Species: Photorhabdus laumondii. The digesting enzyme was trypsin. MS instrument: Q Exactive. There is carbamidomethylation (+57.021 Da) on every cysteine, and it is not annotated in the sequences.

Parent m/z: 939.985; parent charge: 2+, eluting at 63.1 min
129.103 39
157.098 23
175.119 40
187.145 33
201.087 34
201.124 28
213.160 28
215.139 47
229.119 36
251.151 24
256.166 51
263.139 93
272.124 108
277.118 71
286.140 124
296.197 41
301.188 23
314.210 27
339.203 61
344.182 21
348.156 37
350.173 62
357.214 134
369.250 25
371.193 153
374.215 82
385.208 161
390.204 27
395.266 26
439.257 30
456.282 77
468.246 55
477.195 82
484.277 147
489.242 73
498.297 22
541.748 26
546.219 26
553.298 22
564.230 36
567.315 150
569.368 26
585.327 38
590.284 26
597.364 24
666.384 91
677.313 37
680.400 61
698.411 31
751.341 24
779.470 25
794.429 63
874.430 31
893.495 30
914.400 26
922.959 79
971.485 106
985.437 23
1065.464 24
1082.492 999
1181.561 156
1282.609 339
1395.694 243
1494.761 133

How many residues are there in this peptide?
17 residues.

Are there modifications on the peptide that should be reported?
No, none to report.

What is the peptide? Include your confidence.
LDGVVITVPAYFDDAQR, confident, 99%

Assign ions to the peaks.
- int GV-CO, 129.103
- int GV, 157.098
- y_1+, 175.119
- int IT-CO, 187.145
- a_2+, 201.124
- int VI, 213.160
- int IT, 215.139
- b_2+, 229.119
- int GVV, 256.166
- int DGV, 272.124
- b_3+, 286.140
- int VIT-H2O, 296.197
- int VIT, 314.210
- a_4+, 357.214
- int GVVI, 369.250
- int DGVV, 371.193
- y_3+, 374.215
- b_4+, 385.208
- a_5+, 456.282
- b_5+, 484.277
- y_4+, 489.242
- y_9++, 541.748
- a_6+, 569.368
- b_6+, 597.364
- b_7-H2O+, 680.400
- b_7+, 698.411
- y_6+, 751.341
- b_8-H2O+, 779.470
- y_16-H2O++, 874.430
- y_7+, 914.400
- y_8+, 985.437
- y_9-NH3+, 1065.464
- y_9+, 1082.492
- y_10+, 1181.561
- y_11+, 1282.609
- y_12+, 1395.694
- y_13+, 1494.761